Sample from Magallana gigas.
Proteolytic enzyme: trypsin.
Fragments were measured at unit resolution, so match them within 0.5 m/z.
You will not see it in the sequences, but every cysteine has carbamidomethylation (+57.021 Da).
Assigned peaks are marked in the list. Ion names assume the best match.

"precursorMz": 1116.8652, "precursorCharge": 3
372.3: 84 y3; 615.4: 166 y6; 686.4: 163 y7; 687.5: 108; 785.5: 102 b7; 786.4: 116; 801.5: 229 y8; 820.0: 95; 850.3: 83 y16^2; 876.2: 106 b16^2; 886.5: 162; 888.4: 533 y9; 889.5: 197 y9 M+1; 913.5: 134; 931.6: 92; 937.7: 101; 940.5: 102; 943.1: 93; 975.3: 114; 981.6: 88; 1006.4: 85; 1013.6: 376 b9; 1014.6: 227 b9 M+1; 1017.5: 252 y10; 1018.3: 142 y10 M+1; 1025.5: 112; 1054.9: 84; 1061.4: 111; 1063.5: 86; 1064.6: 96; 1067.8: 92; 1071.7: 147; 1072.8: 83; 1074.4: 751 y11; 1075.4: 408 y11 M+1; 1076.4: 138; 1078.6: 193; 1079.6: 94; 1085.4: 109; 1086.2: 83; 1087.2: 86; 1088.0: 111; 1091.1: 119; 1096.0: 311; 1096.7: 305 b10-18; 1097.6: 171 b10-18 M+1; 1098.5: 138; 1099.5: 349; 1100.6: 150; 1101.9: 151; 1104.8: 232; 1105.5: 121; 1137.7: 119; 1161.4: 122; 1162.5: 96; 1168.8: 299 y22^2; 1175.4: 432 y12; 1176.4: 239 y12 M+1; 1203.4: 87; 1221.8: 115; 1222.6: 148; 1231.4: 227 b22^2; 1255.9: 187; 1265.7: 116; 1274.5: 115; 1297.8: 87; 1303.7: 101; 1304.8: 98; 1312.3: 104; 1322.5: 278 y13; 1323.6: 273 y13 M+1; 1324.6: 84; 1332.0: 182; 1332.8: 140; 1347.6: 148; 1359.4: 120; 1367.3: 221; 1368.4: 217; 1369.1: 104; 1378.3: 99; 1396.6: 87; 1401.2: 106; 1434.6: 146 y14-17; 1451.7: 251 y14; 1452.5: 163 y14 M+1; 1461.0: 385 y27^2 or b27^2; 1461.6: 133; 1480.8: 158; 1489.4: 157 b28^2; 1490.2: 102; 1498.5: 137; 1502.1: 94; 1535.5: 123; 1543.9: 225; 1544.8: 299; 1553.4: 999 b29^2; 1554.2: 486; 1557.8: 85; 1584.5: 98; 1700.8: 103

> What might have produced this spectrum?
EVTVDLKDLTPSTSYTFEFTGESDAGEGQPK (probable, 90%)

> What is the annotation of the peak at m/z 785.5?
m/z: 785.5 | Ion: b7 | Description: the first 7 residues (EVTVDLK), charge 1+

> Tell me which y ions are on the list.
y3, y6, y7, y8, y9, y10, y11, y12, y13, y14, y16 and y22.

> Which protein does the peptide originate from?
Neural cell adhesion molecule 1 (A0A8W8L2H7), residues 577 to 607 (other genes whose proteins hold it: 3).

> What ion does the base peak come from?
At m/z 1553.4 the ion is b29^2, which denotes the first 29 residues (EVTVDLKDLTPSTSYTFEFTGESDAGEGQ), charge 2+.